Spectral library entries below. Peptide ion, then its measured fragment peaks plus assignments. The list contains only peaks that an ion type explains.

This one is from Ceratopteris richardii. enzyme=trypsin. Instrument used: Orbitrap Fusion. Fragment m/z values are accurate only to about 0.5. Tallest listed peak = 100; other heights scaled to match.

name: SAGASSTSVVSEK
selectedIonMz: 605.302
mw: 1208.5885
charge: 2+
moz: [287.1, 356.1, 363.2, 462.0, 526.4, 561.3, 596.3, 648.3, 730.3, 749.5, 819.3, 836.5, 837.4, 847.2, 923.4, 924.5, 1051.5, 1052.5, 1063.5]
I: [19, 11, 39, 12, 23, 18, 87, 34, 13, 31, 24, 36, 22, 20, 100, 51, 38, 12, 11]
ann: ["b4", "b5-H2O", "y3", "y4", "y11++", "y5", "precursor-H2O++", "y6", "b9-H2O", "y7", "y8-NH3 or a10", "y8", "y8 isotope", "b10", "y9", "y9 isotope", "y11", "y11 isotope", "b12"]
Probability correct: 0.99

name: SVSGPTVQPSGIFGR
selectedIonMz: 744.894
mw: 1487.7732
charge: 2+
moz: [379.1, 579.8, 608.3, 610.2, 628.1, 651.8, 733.2, 734.2, 735.5, 861.3, 862.2, 960.3, 961.2, 1110.3, 1158.3, 1302.5]
I: [10, 24, 32, 24, 11, 71, 82, 37, 47, 100, 43, 12, 9, 13, 10, 9]
ann: ["y3", "y11++", "y12++", "b7-H2O", "b7", "y13++", "y7", "y7 isotope", "precursor-H2O++", "y8", "y8 isotope", "y9", "y9 isotope", "b12", "y11", "y13"]
Probability correct: 0.99

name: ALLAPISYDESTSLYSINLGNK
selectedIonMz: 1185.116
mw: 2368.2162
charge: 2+
moz: [545.4, 546.4, 745.3, 908.5, 909.5, 944.7, 1001.1, 1021.7, 1036.9, 1073.5, 1091.7, 1108.6, 1425.8, 1426.8, 1540.8, 1541.7, 1624.8, 1625.9, 1703.9, 1790.9, 1791.8]
I: [21, 10, 34, 32, 22, 13, 100, 14, 34, 9, 12, 15, 25, 12, 27, 22, 16, 10, 15, 26, 28]
ann: ["y5", "y5 isotope", "y7", "y8", "y8 isotope", "b9", "y18++", "y9", "y19++", "b10", "y10-NH3", "y10", "y13", "y13 isotope", "y14", "y14 isotope", "b15", "b15 isotope", "y15", "y16", "y16 isotope"]
Probability correct: 0.99